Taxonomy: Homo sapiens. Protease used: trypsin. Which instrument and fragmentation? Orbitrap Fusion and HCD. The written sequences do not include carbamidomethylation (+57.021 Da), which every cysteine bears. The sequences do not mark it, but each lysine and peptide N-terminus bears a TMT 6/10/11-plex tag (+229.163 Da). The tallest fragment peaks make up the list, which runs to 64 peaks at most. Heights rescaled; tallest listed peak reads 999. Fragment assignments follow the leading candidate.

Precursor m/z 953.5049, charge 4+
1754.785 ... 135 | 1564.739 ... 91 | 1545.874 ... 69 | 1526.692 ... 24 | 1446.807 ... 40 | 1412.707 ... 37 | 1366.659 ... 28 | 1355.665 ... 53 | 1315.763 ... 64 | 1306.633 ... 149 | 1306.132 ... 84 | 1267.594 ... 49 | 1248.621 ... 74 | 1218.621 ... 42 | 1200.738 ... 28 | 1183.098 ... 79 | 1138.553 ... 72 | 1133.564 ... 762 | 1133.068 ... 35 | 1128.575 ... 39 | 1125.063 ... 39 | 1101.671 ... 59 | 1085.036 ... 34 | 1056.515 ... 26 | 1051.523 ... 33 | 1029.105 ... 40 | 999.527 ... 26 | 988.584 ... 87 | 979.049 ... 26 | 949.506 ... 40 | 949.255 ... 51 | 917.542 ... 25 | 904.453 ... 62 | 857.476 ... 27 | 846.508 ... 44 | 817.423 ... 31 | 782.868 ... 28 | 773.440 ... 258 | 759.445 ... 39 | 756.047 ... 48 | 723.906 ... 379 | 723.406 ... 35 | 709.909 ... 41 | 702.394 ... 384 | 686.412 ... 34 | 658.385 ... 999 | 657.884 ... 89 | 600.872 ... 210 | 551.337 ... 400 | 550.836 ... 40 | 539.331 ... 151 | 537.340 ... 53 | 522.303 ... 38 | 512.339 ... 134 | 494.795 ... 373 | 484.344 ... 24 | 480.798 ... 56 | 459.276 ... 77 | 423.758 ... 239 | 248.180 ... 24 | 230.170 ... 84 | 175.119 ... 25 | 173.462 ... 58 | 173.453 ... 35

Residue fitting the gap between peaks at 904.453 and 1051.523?
The residue mass of phenylalanine (F) is 147.068, which matches the gap of 147.070.

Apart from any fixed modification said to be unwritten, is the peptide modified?
Negative.

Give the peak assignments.
y1 175.119 | tag ion 230.170 | b4++ 423.758 | b5++ 459.276 | b6++ 494.795 | int. PGK 512.339 | y5-NH3 522.303 | y5 539.331 | b7++ 551.337 | b8++ 600.872 | b9++ 658.385 | b14+++ 686.412 | y6 702.394 | b10++ 723.906 | y18+++ 756.047 | b11++ 773.440 | y7 817.423 | b4 846.508 | y8 904.453 | b5 917.542 | b6 988.584 | b14++ 1029.105 | y9 1051.523 | y17++ 1085.036 | b7 1101.671 | y18++ 1133.564 | y10 1138.553 | y19++ 1183.098 | b8 1200.738 | y20++ 1248.621 | y11 1267.594 | y21++ 1306.132 | y21++ M+1 1306.633 | b9 1315.763 | y22++ 1355.665 | y12 1366.659 | b10 1446.807 | y13 1526.692 | b11 1545.874 | y15 1754.785

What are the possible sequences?
KSGDAAIVDMVPGKPMCVESFSDYPPLGR
Confidence: high, 99%
Alternative assignments: none

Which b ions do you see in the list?
b4, b5, b6, b7, b8, b9, b10, b11 and b14.

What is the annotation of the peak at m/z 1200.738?
m/z 1200.738 = b8; the first 8 residues (KSGDAAIV), charge 1+.

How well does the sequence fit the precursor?
Error +3.7 ppm vs. calculated m/z 953.5014.

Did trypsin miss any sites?
It contains 1, located after K1.